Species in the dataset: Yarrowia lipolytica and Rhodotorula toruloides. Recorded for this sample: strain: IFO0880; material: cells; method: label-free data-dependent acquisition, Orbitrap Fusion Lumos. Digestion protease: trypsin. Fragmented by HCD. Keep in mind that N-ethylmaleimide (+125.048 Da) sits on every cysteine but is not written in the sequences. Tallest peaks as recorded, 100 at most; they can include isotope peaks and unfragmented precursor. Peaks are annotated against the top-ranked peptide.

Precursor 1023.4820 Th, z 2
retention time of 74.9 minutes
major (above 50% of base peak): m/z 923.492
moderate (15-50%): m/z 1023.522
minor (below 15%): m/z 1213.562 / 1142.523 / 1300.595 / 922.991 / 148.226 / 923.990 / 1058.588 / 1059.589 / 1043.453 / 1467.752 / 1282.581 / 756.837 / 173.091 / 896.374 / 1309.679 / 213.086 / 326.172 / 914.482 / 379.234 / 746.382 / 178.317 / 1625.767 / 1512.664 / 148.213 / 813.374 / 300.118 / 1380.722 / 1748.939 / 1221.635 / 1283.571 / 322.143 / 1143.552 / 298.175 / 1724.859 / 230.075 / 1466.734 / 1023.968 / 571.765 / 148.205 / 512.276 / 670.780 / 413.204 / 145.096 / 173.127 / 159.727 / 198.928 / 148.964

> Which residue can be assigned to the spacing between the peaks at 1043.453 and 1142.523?
The gap is 99.070, which matches valine (V), residue mass 99.068.

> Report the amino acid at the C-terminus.
It is methionine (M).

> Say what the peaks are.
322.143 → y3 +TAM
746.382 → y7
1221.635 → y12
230.075 → b2 +ND
896.374 → b9
1043.453 → b10 +F
1142.523 → b11 +V
571.765 → b11(2+)
1213.562 → b12 +A
1300.595 → b13 +S
1512.664 → b15 +PD
756.837 → b15(2+)
1625.767 → b16 +L
813.374 → b16(2+)
1282.581 → b13-H2O
300.118 → int SPD
326.172 → int PDL
413.204 → int SPDL

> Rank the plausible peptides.
NDANTATHAFVASPDLVTAM (very strong, 99%)